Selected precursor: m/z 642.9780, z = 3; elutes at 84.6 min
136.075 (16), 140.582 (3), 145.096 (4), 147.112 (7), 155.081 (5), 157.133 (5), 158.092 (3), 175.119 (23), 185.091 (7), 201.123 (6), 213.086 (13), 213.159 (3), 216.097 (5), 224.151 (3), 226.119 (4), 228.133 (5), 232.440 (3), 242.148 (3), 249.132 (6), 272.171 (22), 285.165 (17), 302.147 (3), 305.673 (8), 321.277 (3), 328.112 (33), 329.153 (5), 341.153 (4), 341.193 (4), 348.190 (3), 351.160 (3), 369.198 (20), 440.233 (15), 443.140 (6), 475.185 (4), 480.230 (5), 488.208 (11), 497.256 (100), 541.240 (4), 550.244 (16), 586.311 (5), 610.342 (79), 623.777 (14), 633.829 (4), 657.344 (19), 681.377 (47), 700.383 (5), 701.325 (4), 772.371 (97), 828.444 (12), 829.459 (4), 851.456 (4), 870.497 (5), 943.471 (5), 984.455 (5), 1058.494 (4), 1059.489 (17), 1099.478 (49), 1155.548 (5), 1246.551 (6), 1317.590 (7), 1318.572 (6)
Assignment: AGRPGFADPDDFALGAGHR
Certainty: confident, 99%
Modified residues: none; Molecular formula: C84H123N27O26; Calculated mass: 1925.9133 Da; Precursor error: -0.6 ppm; Backbone bonds with an ion: 13 of 18; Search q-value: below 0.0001; Observed mass: 1925.912 Da
Peaks accounted for:
136.075 (16) (unassigned), 140.582 (3) (unassigned), 145.096 (4) (unassigned), 147.112 (7) (unassigned), 155.081 (5) (internal-PG), 157.133 (5) (unassigned), 158.092 (3) (y1-NH3+), 175.119 (23) (y1+), 185.091 (7) (internal-DP-CO), 201.123 (6) (unassigned), 213.086 (13) (internal-DP), 213.159 (3) (unassigned), 216.097 (5) (unassigned), 224.151 (3) (unassigned), 226.119 (4) (unassigned), 228.133 (5) (unassigned), 232.440 (3) (unassigned), 242.148 (3) (internal-ALG), 249.132 (6) (y5++), 272.171 (22) (unassigned), 285.165 (17) (b3+), 302.147 (3) (internal-PGF), 305.673 (8) (y6++), 321.277 (3) (unassigned), 328.112 (33) (internal-DPD), 329.153 (5) (unassigned), 341.153 (4) (unassigned), 341.193 (4) (y7++), 348.190 (3) (unassigned), 351.160 (3) (unassigned), 369.198 (20) (y3+), 440.233 (15) (y4+), 443.140 (6) (internal-DPDD), 475.185 (4) (unassigned), 480.230 (5) (y5-NH3+), 488.208 (11) (unassigned), 497.256 (100) (y5+), 541.240 (4) (b11-H2O++), 550.244 (16) (b11++), 586.311 (5) (b6+), 610.342 (79) (y6+), 623.777 (14) (b12++), 633.829 (4) (unassigned), 657.344 (19) (b7+), 681.377 (47) (y7+), 700.383 (5) (unassigned), 701.325 (4) (unassigned), 772.371 (97) (b8+), 828.444 (12) (y8+), 829.459 (4) (unassigned), 851.456 (4) (unassigned), 870.497 (5) (unassigned), 943.471 (5) (y9+), 984.455 (5) (b10+), 1058.494 (4) (y10+), 1059.489 (17) (unassigned), 1099.478 (49) (b11+), 1155.548 (5) (y11+), 1246.551 (6) (b12+), 1317.590 (7) (b13+), 1318.572 (6) (unassigned)

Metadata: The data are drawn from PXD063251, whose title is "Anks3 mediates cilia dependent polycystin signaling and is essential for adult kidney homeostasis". The biological material was derived from Mus musculus. The sample: strain: Pkd1 flox/flox; Pax8rtTA; TetOCre; material: primary kidney cell culture; extract: anti-Anks3 immunoprecipitate, 75 kDa gel band. Proteolysis was carried out with trypsin. The data come from Q Exactive Plus.